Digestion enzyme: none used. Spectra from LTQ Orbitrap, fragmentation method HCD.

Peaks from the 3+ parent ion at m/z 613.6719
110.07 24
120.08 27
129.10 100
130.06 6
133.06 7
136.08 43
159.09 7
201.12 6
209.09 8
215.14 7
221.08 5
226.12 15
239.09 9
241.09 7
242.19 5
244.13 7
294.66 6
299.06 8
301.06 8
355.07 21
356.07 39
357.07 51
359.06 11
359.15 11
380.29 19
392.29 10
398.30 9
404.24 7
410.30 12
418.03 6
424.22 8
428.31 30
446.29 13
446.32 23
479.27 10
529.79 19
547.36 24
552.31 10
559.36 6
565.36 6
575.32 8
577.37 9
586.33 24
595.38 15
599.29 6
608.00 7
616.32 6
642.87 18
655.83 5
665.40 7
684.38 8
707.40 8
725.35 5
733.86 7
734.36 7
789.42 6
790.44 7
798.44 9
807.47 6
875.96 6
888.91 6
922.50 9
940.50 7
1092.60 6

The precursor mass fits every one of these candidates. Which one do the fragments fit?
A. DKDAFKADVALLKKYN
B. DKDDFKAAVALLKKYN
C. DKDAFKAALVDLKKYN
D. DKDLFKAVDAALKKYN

D.

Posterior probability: 99%
Peak labels:
133.06 y(1) +N
424.22 y(3) +KY
552.31 y(4) +K
665.40 y(5) +L
807.47 y(7) +AA
404.24 y(7)²⁺
922.50 y(8) +D
1092.60 y(10) +AV
684.38 y(12)²⁺ +FK
798.44 y(14)²⁺ +DL
575.32 y(15)³⁺ +K
244.13 b(2) +DK
359.15 b(3) +D
790.44 y(7)-NH3
226.12 b(2)-H2O
608.00 parent-NH3³⁺
120.08 Imm-F
136.08 Imm-Y